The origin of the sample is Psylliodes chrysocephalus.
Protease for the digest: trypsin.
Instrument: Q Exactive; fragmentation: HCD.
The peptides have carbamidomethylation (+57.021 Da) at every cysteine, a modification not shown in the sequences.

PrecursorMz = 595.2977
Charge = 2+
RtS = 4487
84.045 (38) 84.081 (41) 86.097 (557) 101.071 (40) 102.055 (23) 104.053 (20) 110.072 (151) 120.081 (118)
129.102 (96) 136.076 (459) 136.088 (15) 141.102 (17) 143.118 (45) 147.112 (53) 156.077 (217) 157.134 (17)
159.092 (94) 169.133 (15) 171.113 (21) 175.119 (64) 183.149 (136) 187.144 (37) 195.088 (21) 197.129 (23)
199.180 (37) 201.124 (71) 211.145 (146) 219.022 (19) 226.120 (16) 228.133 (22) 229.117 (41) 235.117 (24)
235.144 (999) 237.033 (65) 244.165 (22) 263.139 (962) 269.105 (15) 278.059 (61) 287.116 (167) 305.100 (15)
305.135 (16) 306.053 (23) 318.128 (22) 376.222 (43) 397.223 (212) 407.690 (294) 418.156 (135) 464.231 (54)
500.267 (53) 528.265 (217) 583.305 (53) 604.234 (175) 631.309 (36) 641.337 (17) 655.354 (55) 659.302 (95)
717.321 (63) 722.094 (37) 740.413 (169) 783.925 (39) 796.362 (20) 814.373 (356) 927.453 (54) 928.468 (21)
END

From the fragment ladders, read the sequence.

With m/z 595.2977 and charge 2+, the precursor has a neutral mass of 1188.581 Da.

Stepping through the y ions from the C-terminus, beginning from water plus a proton (19.018):
y1 156.077: +137.059 = H
y2 287.116: +131.039 = M
y3 418.156: +131.040 = M
y4 604.234: +186.078 = W
y5 717.321: +113.087 = L/I
y6 814.373: +97.052 = P
y7 927.453: +113.080 = L/I
Beyond the last y ion, up to the whole peptide (MH+): 262.14 = perhaps V + Y (order unknown)

The b ladder begins at 1.007 (a proton) and is read from the N-terminus:
b2 263.139: +262.132 = perhaps V + Y (order unknown)
b3 376.222: +113.083 = L/I

That gives <gap 262.132>LPLWMMH; these steps do not settle the rest. Each L may be isoleucine.

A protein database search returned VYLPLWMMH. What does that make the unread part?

Gap 262.132 -> VY (262.132)
Total: 1188.582 Da calculated, 1188.581 Da from the precursor.

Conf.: 99%
Marked peaks: 86.097 is imm L/I; 104.053 is imm M; 110.072 is imm H; 136.076 is imm Y; 156.077 is y1; 159.092 is imm W; 183.149 is internal LP-CO; 211.145 is internal LP; 235.144 is a2; 263.139 is b2; 269.105 is y2-H2O; 287.116 is y2; 318.128 is internal WM; 376.222 is b3; 397.223 is internal PLW; 407.690 is y6 2+; 418.156 is y3; 464.231 is y7 2+; 528.265 is internal PLWM; 604.234 is y4; 659.302 is internal PLWMM; 717.321 is y5; 814.373 is y6; 927.453 is y7